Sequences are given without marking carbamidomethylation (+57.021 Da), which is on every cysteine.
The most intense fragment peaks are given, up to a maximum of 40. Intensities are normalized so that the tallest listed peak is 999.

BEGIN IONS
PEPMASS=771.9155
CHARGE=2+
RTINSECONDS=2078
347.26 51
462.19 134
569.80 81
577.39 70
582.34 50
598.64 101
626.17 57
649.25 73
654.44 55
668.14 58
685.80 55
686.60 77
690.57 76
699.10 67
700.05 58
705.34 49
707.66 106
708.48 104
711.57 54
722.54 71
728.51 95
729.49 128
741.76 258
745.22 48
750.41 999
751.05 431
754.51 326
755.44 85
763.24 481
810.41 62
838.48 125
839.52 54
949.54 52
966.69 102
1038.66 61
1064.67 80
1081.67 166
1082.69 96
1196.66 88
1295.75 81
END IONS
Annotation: 347.26 [y3 +VTK], 462.19 [y4 +D], 577.39 [y5 +D], 705.34 [y6 +K], 838.48 [b9], 966.69 [b10 +K], 1081.67 [b11 +D], 1196.66 [b12 +D], 1295.75 [b13 +V], 699.10 [b14²⁺ +T], 949.54 [b10-NH3], 1064.67 [b11-NH3], 763.24 [precursor-H2O²⁺], 839.52 [b9 iso1], 1082.69 [b11 iso1]
Match: (carb)-GTGPGGRIVKDDVTK 0.60
Neutral mass: 1541.816 Da

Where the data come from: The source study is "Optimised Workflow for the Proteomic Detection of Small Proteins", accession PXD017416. Species sampled: Bacillus subtilis subsp. subtilis str. 168. Recorded for this sample: strain: 168 trp+; material: cells; extract: Lys-C digest; method: LTQ Orbitrap Elite, CID. Ion dissociation was performed by CID. Fragments were measured at unit resolution, so match them within 0.5 m/z.